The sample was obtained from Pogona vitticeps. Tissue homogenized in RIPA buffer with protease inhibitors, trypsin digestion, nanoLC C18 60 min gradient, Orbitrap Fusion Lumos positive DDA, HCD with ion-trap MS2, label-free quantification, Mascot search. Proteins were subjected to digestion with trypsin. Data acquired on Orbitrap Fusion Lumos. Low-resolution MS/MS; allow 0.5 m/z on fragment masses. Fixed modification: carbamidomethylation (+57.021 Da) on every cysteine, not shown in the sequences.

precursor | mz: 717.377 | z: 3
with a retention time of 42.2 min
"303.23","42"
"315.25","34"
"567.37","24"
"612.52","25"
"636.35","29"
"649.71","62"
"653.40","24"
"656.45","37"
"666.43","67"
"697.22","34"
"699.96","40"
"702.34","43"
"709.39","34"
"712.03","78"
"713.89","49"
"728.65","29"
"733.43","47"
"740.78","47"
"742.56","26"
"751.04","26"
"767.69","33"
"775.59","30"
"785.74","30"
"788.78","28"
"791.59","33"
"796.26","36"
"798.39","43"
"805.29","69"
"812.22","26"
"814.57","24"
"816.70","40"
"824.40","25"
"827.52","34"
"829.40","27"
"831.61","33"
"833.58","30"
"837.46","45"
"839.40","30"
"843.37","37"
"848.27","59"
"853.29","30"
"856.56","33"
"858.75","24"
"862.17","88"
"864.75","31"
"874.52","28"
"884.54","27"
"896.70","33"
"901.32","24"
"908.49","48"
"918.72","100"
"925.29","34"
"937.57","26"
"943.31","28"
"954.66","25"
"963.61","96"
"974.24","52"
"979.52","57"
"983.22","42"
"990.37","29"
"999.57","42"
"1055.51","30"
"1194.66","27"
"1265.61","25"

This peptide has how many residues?
Number of residues: 19.

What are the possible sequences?
SVQLIESKASKAAQYQDQR (0.99)

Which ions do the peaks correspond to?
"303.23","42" [y2]
"315.25","34" [b3]
"567.37","24" [none]
"612.52","25" [none]
"636.35","29" [none]
"649.71","62" [none]
"653.40","24" [b6-NH3]
"656.45","37" [none]
"666.43","67" [none]
"697.22","34" [y12 2+]
"699.96","40" [none]
"702.34","43" [none]
"709.39","34" [y5]
"712.03","78" [none]
"713.89","49" [none]
"728.65","29" [none]
"733.43","47" [none]
"740.78","47" [y13 2+]
"742.56","26" [none]
"751.04","26" [none]
"767.69","33" [none]
"775.59","30" [none]
"785.74","30" [none]
"788.78","28" [none]
"791.59","33" [none]
"796.26","36" [none]
"798.39","43" [none]
"805.29","69" [y14 2+]
"812.22","26" [none]
"814.57","24" [none]
"816.70","40" [none]
"824.40","25" [none]
"827.52","34" [none]
"829.40","27" [none]
"831.61","33" [none]
"833.58","30" [none]
"837.46","45" [y6]
"839.40","30" [none]
"843.37","37" [none]
"848.27","59" [none]
"853.29","30" [none]
"856.56","33" [none]
"858.75","24" [none]
"862.17","88" [y15 2+]
"864.75","31" [none]
"874.52","28" [none]
"884.54","27" [none]
"896.70","33" [none]
"901.32","24" [none]
"908.49","48" [y7]
"918.72","100" [y16 2+]
"925.29","34" [none]
"937.57","26" [none]
"943.31","28" [none]
"954.66","25" [none]
"963.61","96" [none]
"974.24","52" [none]
"979.52","57" [y8]
"983.22","42" [none]
"990.37","29" [none]
"999.57","42" [none]
"1055.51","30" [none]
"1194.66","27" [y10]
"1265.61","25" [y11]

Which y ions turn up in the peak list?
y2, y5, y6, y7, y8, y10, y11, y12, y13, y14, y15 and y16.